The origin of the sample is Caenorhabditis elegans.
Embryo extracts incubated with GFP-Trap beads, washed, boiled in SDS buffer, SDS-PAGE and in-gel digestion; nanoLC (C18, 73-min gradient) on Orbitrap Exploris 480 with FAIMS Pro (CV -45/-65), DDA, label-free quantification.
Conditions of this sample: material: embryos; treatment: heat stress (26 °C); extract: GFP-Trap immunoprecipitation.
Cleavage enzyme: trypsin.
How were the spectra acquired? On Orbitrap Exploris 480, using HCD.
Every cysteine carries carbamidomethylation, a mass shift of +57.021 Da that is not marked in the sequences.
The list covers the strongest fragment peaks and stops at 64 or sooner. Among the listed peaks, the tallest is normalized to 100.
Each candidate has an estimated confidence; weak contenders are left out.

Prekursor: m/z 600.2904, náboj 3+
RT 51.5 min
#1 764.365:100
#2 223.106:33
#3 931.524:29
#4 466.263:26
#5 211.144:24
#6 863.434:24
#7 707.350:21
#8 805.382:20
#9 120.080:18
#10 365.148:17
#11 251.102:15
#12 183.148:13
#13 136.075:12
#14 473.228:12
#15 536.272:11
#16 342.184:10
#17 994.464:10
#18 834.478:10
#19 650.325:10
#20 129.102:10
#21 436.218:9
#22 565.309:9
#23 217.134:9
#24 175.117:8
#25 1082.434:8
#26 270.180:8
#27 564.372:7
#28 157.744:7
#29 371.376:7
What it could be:
- SYNVPLMMVGGGGYTPR (0.99)
Mods: none; Error: -2.7 ppm; Organism: Caenorhabditis elegans
What each peak is:
  136.08 immonium Y
  175.12 y1
  183.15 internal-PL-CO
  211.14 internal-PL
  223.11 a2
  251.10 b2
  342.18 internal-PLM
  365.15 b3
  536.27 y4
  650.33 y6
  707.35 y7
  764.37 y8
  805.38 b7
  863.43 y9
  994.46 y10